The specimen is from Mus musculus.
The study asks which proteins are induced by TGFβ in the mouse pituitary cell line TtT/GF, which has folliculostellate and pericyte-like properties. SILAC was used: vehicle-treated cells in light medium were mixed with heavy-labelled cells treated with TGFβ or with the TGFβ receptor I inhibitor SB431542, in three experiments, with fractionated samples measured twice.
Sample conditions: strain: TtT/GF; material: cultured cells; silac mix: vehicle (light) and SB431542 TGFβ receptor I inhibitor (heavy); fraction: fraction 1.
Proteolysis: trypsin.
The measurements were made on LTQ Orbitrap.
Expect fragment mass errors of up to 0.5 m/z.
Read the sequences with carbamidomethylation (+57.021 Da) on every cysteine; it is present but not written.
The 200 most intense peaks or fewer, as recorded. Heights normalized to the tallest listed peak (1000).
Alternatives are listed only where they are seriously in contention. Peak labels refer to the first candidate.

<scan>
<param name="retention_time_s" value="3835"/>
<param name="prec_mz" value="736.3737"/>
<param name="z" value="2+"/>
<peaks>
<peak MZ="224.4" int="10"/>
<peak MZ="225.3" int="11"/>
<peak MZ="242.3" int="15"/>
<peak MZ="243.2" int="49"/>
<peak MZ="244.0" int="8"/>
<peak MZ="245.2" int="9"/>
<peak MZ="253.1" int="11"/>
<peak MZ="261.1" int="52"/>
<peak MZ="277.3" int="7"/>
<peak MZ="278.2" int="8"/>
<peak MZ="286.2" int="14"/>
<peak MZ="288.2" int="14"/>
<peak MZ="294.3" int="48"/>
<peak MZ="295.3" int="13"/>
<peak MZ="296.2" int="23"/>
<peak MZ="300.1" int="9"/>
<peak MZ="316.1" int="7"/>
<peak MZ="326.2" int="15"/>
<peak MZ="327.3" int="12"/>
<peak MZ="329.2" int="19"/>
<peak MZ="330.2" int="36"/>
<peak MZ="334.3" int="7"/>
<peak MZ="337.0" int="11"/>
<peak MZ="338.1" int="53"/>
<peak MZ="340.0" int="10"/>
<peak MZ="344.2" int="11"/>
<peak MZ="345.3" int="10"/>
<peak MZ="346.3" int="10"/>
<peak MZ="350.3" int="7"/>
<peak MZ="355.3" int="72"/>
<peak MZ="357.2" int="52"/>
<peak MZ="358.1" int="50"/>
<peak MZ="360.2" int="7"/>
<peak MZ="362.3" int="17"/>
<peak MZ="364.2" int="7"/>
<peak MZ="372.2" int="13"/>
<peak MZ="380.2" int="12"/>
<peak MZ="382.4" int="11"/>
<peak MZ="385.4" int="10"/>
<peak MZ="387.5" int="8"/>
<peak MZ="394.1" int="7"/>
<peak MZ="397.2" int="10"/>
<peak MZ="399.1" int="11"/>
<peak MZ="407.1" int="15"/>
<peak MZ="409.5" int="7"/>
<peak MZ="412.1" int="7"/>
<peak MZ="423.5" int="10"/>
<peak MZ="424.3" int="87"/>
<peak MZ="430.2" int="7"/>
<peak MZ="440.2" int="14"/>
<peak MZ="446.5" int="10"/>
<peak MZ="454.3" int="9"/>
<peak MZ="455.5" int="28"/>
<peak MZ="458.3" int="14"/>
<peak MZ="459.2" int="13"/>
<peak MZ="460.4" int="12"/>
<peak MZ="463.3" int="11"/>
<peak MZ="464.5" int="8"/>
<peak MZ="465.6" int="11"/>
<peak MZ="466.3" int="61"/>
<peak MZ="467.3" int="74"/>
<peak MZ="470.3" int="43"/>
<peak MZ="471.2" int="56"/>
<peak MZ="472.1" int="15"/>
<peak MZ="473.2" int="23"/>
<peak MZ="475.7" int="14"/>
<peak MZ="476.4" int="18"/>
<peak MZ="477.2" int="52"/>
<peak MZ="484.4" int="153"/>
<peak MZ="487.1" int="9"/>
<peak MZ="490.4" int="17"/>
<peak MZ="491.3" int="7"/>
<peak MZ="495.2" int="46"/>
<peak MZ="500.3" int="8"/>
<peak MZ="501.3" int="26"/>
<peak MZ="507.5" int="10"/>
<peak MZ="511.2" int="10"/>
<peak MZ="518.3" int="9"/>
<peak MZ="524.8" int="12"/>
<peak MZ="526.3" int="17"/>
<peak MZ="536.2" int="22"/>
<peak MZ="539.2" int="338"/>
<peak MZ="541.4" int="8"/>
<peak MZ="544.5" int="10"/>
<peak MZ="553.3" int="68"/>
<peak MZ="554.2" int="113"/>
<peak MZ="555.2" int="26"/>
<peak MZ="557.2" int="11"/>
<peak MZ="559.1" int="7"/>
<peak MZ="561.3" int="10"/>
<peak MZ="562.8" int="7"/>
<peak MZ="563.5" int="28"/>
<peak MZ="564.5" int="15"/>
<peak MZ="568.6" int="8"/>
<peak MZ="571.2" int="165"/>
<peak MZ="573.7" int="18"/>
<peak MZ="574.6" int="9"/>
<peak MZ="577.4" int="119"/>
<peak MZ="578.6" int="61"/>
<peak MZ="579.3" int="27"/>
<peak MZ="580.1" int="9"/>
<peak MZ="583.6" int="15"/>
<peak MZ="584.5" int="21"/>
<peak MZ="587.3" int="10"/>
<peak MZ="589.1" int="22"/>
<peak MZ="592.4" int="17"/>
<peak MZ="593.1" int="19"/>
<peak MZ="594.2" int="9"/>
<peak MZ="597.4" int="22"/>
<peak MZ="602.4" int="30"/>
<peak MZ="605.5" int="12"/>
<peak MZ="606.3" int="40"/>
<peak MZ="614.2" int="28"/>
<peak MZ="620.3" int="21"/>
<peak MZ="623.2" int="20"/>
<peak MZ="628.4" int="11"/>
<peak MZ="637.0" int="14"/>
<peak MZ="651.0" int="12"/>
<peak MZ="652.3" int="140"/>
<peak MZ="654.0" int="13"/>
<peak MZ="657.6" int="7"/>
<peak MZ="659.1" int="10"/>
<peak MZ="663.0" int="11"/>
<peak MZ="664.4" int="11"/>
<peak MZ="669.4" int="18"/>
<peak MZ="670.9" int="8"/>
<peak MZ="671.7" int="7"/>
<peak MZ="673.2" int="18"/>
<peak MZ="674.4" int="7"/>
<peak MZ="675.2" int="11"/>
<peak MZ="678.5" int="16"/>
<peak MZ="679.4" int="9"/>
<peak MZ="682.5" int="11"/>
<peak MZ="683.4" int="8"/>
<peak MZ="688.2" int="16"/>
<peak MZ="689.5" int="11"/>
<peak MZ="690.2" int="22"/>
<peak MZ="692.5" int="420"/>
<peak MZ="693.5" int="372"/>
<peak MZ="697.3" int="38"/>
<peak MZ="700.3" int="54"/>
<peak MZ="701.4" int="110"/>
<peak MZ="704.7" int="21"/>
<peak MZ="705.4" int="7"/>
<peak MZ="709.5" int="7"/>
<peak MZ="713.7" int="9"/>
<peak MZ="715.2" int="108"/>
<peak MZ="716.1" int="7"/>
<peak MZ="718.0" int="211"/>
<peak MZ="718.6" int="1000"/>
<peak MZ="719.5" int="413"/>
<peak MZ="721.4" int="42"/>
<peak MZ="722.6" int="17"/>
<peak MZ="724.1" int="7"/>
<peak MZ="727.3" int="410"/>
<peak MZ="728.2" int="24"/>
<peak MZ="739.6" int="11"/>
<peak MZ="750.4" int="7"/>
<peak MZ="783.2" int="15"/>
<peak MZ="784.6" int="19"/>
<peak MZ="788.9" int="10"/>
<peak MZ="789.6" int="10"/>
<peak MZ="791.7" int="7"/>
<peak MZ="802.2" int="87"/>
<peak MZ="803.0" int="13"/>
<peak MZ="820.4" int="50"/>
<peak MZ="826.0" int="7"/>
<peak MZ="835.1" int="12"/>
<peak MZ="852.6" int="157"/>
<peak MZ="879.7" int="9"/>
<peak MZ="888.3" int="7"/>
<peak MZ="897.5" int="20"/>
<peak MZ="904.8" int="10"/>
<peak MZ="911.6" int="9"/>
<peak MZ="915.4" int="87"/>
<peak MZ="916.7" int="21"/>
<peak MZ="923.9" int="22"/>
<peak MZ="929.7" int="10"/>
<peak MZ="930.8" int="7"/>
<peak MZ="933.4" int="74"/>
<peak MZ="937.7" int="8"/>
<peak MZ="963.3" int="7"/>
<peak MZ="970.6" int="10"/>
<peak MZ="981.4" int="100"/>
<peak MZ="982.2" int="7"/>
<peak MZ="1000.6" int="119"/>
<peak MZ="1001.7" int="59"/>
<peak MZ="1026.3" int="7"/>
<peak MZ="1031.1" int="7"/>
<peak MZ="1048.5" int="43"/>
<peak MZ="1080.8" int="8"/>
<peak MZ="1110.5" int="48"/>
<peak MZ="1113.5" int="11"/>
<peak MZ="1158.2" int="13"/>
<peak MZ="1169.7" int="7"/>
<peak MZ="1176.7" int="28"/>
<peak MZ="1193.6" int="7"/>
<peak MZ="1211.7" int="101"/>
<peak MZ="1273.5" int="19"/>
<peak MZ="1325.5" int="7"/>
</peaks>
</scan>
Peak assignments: 296.2 [y2], 424.3 [y3], 539.2 [y4], 652.3 [y5], 852.6 [y7], 981.4 [y8], 1110.5 [y9], 1211.7 [y10], 606.3 [y10²⁺], 261.1 [b2], 620.3 [b5], 820.4 [b7], 933.4 [b8], 1048.5 [b9], 1176.7 [b10], 721.4 [y6-H2O], 243.2 [b2-H2O], 473.2 [b4-H2O], 602.4 [b5-H2O], 715.2 [b6-H2O], 802.2 [b7-H2O], 915.4 [b8-H2O], 727.3 [precursor-H2O²⁺], 716.1 [b6-H2O iso1], 982.2 [y8 iso1]
Candidates, best first: {"FLTEELSLDQDR[+6.0201]": "99%"}
Mods: a heavy SILAC label on R12 | Molecular formula: C57[13C]6H100N16O24 | Calculated mass: 1470.7298 Da | Precursor mass error: +2.1 ppm | Precursor neutral mass: 1470.733 Da | Residues whose order the peaks leave open: F1-L2, L6-S7, D11-R12